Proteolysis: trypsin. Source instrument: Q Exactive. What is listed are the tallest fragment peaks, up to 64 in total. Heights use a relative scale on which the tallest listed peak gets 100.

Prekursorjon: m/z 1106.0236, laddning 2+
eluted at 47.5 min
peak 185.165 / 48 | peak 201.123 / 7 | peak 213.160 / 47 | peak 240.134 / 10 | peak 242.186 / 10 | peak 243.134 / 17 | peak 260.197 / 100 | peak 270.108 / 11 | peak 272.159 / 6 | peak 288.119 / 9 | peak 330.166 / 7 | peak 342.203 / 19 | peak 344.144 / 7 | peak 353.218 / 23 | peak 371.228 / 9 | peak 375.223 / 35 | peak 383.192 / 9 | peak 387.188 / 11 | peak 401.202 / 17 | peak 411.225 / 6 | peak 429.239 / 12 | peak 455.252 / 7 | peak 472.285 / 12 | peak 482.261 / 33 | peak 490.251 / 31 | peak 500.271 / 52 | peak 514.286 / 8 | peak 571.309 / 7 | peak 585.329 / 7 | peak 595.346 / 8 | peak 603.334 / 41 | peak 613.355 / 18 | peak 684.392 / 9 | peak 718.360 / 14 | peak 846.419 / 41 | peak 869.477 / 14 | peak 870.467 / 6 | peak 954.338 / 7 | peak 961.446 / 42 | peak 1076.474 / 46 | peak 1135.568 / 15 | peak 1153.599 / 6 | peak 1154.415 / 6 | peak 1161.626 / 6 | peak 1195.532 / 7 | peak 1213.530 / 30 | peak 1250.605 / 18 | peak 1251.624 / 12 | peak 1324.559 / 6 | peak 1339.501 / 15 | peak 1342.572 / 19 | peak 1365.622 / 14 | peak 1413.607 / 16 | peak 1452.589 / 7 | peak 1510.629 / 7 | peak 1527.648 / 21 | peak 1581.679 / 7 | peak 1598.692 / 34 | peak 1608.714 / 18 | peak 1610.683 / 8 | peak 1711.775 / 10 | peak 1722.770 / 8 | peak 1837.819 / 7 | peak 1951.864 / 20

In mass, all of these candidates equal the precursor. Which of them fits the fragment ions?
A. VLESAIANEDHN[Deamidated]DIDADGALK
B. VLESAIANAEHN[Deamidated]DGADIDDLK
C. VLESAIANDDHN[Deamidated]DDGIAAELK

Candidate B.

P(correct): 99%
Assignments:
185.165: a2
213.160: b2
242.186: y2-H2O
243.134: int. LE
260.197: y2
270.108: int. ESA-H2O
272.159: int. SAI
288.119: int. ESA
330.166: int. LES
342.203: b3
344.144: int. DID
375.223: y3
401.202: int. LESA
411.225: b4-H2O
429.239: b4
482.261: b5-H2O
490.251: y4
500.271: b5
585.329: y5-H2O
595.346: b6-H2O
603.334: y5
613.355: b6
684.392: b7
718.360: y6
846.419: y8
869.477: b9
961.446: y9
1076.474: y10
1135.568: b11
1195.532: y11-H2O
1213.530: y11
1250.605: b12
1324.559: y12-H2O
1342.572: y12
1365.622: b13
1413.607: y13
1510.629: y14-NH3
1527.648: y14
1581.679: y15-NH3
1598.692: y15
1608.714: b16
1711.775: y16
1951.864: b19